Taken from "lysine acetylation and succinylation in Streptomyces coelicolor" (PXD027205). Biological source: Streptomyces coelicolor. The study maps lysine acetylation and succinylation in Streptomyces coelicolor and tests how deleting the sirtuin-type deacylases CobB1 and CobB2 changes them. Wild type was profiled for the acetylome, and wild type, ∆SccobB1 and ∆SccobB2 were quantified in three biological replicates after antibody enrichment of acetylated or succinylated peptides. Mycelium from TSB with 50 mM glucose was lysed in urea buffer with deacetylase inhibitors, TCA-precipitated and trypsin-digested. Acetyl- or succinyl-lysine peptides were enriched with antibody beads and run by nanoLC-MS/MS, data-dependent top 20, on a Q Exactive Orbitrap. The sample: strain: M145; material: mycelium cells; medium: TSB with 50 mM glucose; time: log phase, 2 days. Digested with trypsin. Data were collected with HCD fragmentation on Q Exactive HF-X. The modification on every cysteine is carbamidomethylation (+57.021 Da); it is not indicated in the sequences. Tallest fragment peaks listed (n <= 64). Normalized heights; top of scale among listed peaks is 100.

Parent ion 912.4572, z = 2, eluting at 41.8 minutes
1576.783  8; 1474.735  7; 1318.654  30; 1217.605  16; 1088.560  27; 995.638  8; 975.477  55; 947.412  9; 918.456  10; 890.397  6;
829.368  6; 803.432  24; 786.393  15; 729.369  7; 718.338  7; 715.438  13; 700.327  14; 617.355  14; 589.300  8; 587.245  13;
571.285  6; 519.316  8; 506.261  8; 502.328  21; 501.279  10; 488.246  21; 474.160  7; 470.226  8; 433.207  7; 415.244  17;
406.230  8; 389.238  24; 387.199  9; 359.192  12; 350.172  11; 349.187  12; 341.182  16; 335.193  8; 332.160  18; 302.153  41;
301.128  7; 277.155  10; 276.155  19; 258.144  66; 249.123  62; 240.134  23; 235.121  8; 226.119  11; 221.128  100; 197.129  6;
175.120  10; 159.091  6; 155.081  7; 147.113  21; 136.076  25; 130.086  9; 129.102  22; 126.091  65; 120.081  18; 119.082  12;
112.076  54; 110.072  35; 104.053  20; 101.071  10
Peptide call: TFTK(fo)TELGDWDLLEK (fairly high, 90%)
Modified residues: formylation on K4
Cleavages seen: 13 of 14
Source protein: Oxidoreductase (SCO1088, Q9K3R0)
Taxon: Streptomyces coelicolor
Neutral mass: 1822.900 Da
Ion assignments:
120.081	immonium F
129.102	y1-H2O
130.086	y1-NH3
147.113	y1
159.091	immonium W
221.128	a2
249.123	b2
258.144	y2-H2O
276.155	y2
332.160	b3-H2O
341.182	int TK(fo)T-H2O
350.172	b3
359.192	int TK(fo)T
389.238	y3
474.160	int GDWD
488.246	y8²⁺
502.328	y4
506.261	b4
589.300	b5-H2O
617.355	y5
718.338	b12²⁺
729.369	y12-NH3²⁺
803.432	y6
918.456	y7
975.477	y8
1088.560	y9
1217.605	y10
1318.654	y11
1474.735	y12